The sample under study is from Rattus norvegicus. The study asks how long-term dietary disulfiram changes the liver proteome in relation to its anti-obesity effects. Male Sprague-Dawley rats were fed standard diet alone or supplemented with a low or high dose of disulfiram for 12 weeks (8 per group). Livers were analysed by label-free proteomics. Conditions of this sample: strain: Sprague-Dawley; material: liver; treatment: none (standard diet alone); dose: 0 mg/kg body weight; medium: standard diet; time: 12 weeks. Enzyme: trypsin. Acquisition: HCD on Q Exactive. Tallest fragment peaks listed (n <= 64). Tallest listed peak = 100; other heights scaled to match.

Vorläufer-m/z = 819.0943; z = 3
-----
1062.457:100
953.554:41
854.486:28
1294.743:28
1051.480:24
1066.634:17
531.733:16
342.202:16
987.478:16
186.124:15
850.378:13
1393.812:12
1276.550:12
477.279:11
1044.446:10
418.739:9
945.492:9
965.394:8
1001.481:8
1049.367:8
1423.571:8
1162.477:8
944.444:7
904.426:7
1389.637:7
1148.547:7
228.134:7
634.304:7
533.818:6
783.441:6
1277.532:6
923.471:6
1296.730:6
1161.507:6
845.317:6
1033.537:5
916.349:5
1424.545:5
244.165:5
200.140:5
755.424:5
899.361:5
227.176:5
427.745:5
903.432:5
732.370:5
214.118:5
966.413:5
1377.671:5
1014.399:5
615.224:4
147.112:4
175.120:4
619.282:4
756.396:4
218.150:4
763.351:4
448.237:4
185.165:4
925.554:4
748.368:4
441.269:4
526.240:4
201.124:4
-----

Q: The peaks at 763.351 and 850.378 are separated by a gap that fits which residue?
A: A difference of 87.027 is observed; it matches serine (S), residue mass 87.032.

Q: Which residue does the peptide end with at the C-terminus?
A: Lysine (K).

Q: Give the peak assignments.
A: {"147.112": "y1", "200.140": "y2-H2O", "201.124": "y2-NH3", "218.150": "y2", "227.176": "int LL", "342.202": "int LLD", "418.739": "b9-H2O^2", "427.745": "b9^2", "441.269": "int VLLD", "448.237": "y4", "477.279": "b10^2", "531.733": "y10^2", "533.818": "b11^2", "615.224": "int PN[Deamidated]SEGE", "634.304": "y6", "763.351": "y7", "783.441": "b8", "850.378": "y8", "854.486": "b9", "925.554": "a10", "953.554": "b10", "965.394": "y9", "1044.446": "y10-H2O", "1062.457": "y10", "1066.634": "b11", "1276.550": "y12", "1294.743": "b13", "1389.637": "y13", "1393.812": "b14"}

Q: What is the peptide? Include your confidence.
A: RLVGQGATAVLLDVPN[Deamidated]SEGETEAK
Certainty: confident, 99%

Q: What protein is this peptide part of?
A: 3-hydroxyacyl-CoA dehydrogenase type-2 (Hsd17b10, O70351), residues 29 to 52.

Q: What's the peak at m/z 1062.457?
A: m/z 1062.457: y10, the last 10 residues (PNSEGETEAK), charge 1+.

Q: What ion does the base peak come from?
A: The peak at m/z 1062.457 belongs to y10, i.e. the last 10 residues (PNSEGETEAK), charge 1+.

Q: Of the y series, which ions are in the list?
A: y1, y2, y4, y6, y7, y8, y9, y10, y12 and y13.